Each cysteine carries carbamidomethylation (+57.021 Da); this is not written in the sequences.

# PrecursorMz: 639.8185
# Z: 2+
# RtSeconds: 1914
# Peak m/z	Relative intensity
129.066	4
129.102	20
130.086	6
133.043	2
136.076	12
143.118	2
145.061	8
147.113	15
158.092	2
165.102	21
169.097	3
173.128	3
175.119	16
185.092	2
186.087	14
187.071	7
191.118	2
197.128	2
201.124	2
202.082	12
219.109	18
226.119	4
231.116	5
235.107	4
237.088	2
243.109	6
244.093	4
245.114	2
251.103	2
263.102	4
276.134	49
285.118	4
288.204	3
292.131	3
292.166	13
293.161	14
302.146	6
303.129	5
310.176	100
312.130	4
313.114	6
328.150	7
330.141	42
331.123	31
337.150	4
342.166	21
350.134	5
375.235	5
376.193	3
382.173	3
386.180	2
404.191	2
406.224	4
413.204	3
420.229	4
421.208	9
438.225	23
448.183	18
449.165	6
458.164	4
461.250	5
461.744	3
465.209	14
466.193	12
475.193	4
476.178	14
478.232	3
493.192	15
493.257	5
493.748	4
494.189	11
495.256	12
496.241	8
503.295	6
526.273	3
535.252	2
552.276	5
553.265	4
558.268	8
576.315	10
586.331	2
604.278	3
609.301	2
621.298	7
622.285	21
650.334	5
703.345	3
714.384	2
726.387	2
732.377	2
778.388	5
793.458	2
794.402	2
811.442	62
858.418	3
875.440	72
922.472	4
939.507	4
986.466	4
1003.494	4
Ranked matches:
1) GAFQPQM[Oxidation]QSLR 99%
Modified residues: oxidation on M7 | Chemical formula: C54H87N17O17S | Theoretical neutral mass: 1277.6187 Da | Matched intensity: 29% | Cleavages seen: 9 of 10 | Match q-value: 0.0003 | Protein: Beta-crystallin B1 (CRYBB1, P53674) | Protein's organism: Homo sapiens | Order not fixed by the main ion series: G1-A2
Peak identities: {"y1": 175.119, "y2": 288.204, "y3": 375.235, "y4": 503.295, "y5": 650.334, "y6": 778.388, "y7": 875.440, "y7^2+": 438.225, "y8": 1003.494, "b2": 129.066, "b3": 276.134, "b4": 404.191, "y1-NH3": 158.092, "y5-CH4SO": 586.331, "y7-CH4SO": 811.442, "y7-NH3": 858.418, "y7-CH4SO^2+": 406.224, "y8-CH4SO": 939.507, "y8-NH3": 986.466, "b4-H2O": 386.180}

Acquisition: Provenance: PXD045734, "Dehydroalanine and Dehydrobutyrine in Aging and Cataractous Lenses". Biological source: Homo sapiens. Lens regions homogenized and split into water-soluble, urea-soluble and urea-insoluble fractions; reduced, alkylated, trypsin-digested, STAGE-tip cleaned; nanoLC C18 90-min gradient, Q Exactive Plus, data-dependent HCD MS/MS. The sample: material: lens fiber cells; extract: urea-insoluble fraction; lens region: outer nucleus. Proteins were cut into peptides with trypsin. The spectra were recorded with HCD fragmentation.